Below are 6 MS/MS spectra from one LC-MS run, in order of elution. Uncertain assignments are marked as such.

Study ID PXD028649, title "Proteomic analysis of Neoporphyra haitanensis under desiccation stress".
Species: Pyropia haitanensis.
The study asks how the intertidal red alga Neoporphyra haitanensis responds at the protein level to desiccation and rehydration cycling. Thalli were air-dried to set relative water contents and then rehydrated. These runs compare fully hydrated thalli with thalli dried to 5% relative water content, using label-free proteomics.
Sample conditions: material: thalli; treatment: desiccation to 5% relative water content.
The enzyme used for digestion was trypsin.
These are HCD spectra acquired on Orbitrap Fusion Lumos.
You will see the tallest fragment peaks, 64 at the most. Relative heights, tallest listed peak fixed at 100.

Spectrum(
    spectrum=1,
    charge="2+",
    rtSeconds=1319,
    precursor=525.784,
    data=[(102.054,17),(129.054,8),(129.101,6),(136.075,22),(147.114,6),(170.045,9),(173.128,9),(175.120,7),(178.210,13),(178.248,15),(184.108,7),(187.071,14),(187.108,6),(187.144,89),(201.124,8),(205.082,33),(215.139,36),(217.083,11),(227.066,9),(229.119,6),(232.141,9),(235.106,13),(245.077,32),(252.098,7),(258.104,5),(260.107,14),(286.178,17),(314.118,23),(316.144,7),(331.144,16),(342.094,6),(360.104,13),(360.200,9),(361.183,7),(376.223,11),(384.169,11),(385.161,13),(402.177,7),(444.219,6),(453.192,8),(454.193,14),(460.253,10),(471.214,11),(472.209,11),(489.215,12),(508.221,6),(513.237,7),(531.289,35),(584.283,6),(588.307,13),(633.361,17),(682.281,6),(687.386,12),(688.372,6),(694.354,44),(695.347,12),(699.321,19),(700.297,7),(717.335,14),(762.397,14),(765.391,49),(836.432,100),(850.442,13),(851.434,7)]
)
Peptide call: TLAAYAVEGR
Conf.: secure
Assignments:
ion	m/z
y1	175.120
y2	232.141
y3	361.183
y4	460.253
y5	531.289
y6	694.354
y7	765.391
y8	836.432
b2	215.139
b3	286.178
a2	187.144
internal-EG	187.071
internal-VE-CO	201.124
internal-VE	229.119
internal-AY	235.106
imm. E	102.054
imm. Y	136.075

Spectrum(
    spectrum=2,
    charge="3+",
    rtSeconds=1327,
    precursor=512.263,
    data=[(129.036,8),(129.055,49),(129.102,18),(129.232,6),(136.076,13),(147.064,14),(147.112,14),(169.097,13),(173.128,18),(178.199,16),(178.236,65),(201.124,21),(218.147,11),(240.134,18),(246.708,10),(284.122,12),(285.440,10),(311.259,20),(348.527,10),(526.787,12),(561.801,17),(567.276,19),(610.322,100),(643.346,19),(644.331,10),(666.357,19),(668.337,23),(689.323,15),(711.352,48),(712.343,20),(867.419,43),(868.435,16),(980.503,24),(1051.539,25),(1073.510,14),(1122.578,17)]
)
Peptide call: ISDPAAITTPQEAAK plus a sodium ion in place of a proton (+21.982 Da), site not determined
Conf.: probable
Assignments:
ion	m/z
y1	147.112
y2	218.147
y8	867.419
y9	980.503
y10	1051.539
y11	1122.578
y11²⁺	561.801
y12²⁺	610.322
y14²⁺	711.352
b2	201.124
y1-H2O	129.102
a2	173.128
internal-PA	169.097
internal-PAA	240.134
internal-DPA	284.122

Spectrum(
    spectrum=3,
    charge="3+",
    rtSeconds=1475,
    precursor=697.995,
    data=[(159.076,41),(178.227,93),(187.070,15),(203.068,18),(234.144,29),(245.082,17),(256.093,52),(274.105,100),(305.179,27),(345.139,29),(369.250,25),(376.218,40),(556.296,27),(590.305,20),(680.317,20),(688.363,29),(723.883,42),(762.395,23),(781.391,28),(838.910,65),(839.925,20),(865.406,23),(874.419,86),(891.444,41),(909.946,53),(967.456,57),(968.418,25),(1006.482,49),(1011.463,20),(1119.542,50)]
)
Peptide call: SADAAFYTVAEVGAEARDAR with a sodium ion in place of a proton (+21.982 Da) (unlocalised)
Conf.: uncertain
Assignments:
ion	m/z
y15²⁺	838.910
y16²⁺	874.419
y17²⁺	909.946
y18²⁺	967.456
b2	159.076
b3	274.105
b4	345.139
y16-H2O²⁺	865.406
b3-H2O	256.093
internal-AD	187.070

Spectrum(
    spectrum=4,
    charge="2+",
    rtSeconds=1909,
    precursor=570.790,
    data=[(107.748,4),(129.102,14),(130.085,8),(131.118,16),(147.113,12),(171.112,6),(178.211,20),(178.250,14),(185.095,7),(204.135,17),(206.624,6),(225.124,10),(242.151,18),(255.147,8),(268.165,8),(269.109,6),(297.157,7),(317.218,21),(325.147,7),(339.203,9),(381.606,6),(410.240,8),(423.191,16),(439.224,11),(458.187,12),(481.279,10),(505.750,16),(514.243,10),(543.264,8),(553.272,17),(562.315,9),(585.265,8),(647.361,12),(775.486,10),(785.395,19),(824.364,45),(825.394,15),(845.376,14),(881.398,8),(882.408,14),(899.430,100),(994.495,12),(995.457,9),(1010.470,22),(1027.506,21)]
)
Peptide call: LQNSLMDIGK plus a sodium ion in place of a proton (+21.982 Da), site not determined
Conf.: probable
Assignments:
ion	m/z
y1	147.113
y2	204.135
y3	317.218
y5	585.265
y7	785.395
y8	899.430
y9²⁺	514.243
b2	242.151
b7	824.364
y1-H2O	129.102
y1-NH3	130.085
y8-NH3	882.408
y9-NH3	1010.470
b2-NH3	225.124
internal-IG	171.112

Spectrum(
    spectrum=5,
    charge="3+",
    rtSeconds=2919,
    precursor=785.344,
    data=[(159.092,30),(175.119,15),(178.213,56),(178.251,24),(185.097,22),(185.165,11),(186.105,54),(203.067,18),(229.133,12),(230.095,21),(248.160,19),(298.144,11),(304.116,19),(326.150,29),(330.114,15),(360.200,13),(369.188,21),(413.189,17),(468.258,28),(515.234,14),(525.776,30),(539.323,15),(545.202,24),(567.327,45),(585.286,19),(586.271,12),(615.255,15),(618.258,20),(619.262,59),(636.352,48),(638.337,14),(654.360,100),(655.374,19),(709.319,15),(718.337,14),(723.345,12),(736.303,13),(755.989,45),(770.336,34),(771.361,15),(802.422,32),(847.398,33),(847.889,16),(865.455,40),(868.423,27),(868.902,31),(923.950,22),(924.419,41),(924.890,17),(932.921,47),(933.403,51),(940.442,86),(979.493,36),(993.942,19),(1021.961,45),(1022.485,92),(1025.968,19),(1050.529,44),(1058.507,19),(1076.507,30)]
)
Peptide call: none found

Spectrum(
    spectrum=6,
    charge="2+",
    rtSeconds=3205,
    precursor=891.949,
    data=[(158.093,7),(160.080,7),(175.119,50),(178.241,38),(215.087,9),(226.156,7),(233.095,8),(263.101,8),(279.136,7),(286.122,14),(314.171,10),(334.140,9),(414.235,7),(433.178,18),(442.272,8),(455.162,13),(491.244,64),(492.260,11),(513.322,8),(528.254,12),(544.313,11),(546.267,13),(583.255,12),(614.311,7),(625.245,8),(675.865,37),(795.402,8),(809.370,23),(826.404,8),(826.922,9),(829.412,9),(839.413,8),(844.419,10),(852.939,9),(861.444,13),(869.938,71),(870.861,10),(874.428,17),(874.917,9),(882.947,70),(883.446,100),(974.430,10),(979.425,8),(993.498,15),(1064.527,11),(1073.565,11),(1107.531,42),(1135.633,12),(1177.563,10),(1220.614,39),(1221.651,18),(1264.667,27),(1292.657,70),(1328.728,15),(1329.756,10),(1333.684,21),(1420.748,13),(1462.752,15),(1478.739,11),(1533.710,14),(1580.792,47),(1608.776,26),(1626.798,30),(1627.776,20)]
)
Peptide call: no confident match